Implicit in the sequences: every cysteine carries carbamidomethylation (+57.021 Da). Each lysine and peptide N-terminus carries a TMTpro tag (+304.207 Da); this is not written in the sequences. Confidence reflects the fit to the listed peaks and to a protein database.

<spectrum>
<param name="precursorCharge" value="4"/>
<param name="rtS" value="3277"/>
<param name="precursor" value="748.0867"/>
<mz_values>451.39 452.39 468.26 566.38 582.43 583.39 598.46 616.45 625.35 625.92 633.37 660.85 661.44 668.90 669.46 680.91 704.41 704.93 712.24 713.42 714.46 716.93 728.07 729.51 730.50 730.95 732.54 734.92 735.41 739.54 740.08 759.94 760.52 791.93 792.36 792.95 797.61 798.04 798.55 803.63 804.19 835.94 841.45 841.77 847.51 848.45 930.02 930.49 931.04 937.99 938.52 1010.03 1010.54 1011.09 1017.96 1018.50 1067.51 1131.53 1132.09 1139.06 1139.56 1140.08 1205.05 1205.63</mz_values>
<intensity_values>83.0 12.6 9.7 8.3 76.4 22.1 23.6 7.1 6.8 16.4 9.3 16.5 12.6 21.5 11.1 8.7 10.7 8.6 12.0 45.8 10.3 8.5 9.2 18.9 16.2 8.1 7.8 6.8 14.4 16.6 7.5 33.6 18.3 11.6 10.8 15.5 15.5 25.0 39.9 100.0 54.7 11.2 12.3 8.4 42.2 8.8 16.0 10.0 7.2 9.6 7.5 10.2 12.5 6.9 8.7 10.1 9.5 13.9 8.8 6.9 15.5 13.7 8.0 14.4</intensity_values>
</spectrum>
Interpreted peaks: {"y1": 451.39, "y2": 582.43, "y2 M+1": 583.39, "b9++": 625.35, "b10++": 660.85, "b11++": 704.41, "y3": 729.51, "b4-H2O": 798.55, "b15++": 930.02, "b16++": 1010.03, "y6": 1131.53}
Possible identities:
  QHMDSSTSAASSSNYCNQM(+15.99)MK - 65%
  QHMDSSTSAASSSNYCNQMM(+15.99)K - 25%
  QHM(+15.99)DSSTSAASSSNYCNQMMK - 5%
Localization is not certain.
From protein: Ribonuclease pancreatic (RNASE1, P61823)
Position in protein: 37-57
Species: Bos taurus

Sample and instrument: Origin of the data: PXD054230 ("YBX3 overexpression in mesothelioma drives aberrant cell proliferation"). This one is from Homo sapiens. OOPS (AGPC phase partition) interfaces and inputs solubilised in RapiGest, reduced, alkylated, trypsin digested, TMTpro labelled, high-pH reverse-phase fractionated; nano-LC C18 on Orbitrap Eclipse, DDA with TMT MS2/MS3. Sample details: material: cultured cells; extract: OOPS interface (RNA-bound proteins); mixed conditions: mesothelioma patient-derived cell lines 7T, 8T, 13T and healthy primary control cells. Enzymatic digestion was performed using trypsin. The fragmentation method was CID. The fragment scans are low resolution (about ±0.5 m/z).